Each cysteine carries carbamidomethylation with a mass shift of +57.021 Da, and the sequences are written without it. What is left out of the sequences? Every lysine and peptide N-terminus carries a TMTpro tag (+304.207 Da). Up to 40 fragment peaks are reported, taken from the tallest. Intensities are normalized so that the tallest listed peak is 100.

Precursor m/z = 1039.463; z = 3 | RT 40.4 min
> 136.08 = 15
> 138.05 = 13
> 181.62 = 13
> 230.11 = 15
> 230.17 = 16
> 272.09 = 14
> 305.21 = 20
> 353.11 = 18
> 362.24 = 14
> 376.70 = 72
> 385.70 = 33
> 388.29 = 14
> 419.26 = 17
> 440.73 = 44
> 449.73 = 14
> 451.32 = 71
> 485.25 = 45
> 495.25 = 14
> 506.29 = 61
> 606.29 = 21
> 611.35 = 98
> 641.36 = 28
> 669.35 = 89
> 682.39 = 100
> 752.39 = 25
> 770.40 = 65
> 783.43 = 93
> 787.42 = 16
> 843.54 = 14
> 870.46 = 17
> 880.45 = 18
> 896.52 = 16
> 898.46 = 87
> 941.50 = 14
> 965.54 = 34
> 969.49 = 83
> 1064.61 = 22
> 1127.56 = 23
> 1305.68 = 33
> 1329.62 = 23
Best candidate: GGSYTQAASSDSAQGS[Phospho]DVS[Phospho]LTACK
ID confidence: 60%
Could also be: GGSYTQAASSDS[Phospho]AQGSDVS[Phospho]LTACK 35%
These differ only in where the modification sits.
Protein: HLA class I histocompatibility antigen, A alpha chain (HLA-A, P04439); Precursor neutral mass: 3115.367 Da
What each peak is, assuming the first: 136.08 Y immonium, 230.11 int TQ, 305.21 cleaved tag, 362.24 b1, 419.26 b2, 451.32 y1, 506.29 b3, 611.35 y2, 641.36 a4, 669.35 b4, 682.39 y3, 752.39 b5-H2O, 770.40 b5, 783.43 y4, 870.46 a6, 880.45 b6-H2O, 896.52 y5, 898.46 b6, 941.50 a7, 965.54 y6-H3PO4, 969.49 b7, 1064.61 y7-H3PO4, 1127.56 b9, 1329.62 b11

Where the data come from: Sample source (organism): Homo sapiens. Enzyme used for proteolysis: trypsin. How were the spectra acquired? On Orbitrap Eclipse, using HCD.